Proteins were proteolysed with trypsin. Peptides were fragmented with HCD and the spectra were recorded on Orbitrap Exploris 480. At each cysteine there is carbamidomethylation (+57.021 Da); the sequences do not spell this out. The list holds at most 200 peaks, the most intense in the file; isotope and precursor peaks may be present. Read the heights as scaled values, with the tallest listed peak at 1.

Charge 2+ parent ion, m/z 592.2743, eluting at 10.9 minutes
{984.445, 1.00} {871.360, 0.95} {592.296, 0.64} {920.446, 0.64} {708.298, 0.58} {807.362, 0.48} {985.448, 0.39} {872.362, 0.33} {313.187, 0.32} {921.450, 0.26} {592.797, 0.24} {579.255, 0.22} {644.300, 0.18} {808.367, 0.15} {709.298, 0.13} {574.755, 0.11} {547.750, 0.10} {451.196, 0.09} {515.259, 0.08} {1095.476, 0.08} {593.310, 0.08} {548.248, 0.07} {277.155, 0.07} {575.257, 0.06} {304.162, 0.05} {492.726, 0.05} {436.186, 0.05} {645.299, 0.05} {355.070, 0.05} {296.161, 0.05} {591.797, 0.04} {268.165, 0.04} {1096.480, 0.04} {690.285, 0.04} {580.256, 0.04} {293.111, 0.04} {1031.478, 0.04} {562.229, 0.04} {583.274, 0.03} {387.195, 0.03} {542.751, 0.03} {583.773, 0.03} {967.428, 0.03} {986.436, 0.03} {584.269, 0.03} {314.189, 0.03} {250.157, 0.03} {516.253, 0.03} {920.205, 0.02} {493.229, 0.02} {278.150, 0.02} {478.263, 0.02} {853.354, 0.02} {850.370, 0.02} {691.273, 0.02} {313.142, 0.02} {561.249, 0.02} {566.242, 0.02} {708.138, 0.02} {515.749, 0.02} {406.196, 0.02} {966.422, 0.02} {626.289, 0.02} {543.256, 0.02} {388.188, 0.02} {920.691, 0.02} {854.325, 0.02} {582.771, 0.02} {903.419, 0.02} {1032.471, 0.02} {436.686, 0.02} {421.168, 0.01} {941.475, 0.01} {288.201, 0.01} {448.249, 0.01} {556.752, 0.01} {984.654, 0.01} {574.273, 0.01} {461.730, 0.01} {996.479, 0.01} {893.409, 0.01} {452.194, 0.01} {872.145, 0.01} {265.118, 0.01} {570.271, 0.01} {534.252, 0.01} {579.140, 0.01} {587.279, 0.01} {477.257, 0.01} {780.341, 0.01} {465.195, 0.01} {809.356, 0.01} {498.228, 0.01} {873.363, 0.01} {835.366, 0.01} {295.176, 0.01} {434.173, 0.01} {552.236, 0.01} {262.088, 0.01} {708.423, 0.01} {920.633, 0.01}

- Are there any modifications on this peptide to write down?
  Yes, it is modified: oxidation on M7.

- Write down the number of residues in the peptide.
  It has 9 residues.

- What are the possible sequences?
  - AQLYEQM(+15.99)ER [0.99]

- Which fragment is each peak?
  y2 304.162 | y3 451.196 | y4 579.255 | y5 708.298 | y6 871.360 | y6^2+ 436.186 | y7 984.445 | y7^2+ 492.726 | y8^2+ 556.752 | b3 313.187 | y3-64 387.195 | y3-17 434.173 | y4-64 515.259 | y4-18 561.249 | y4-17 562.229 | y5-64 644.300 | y5-18 690.285 | y5-17 691.273 | y6-64 807.362 | y6-18 853.354 | y7-64 920.446 | y8-17 1095.476 | y8-18^2+ 547.750 | b3-18 295.176 | b3-17 296.161 | b5-18 587.279 | precursor-18^2+ 583.274 | YE-28 internal 265.118 | LY internal 277.155 | YE internal 293.111 | LYE-18 internal 388.188 | LYE internal 406.196 | YEQ internal 421.168 | QLYE internal 534.252 | b3 iso1 314.189 | y6^2+ iso1 436.686 | y7^2+ iso1 493.229 | y8-18^2+ iso1 548.248 | y4 iso1 580.256 | precursor-18^2+ iso1 583.773 | y5-64 iso1 645.299 | y5 iso1 709.298 | y6-64 iso1 808.367 | y6 iso1 872.362 | y6 iso2 873.363 | y7-64 iso1 921.450 | y7 iso1 985.448 | y8-17 iso1 1096.480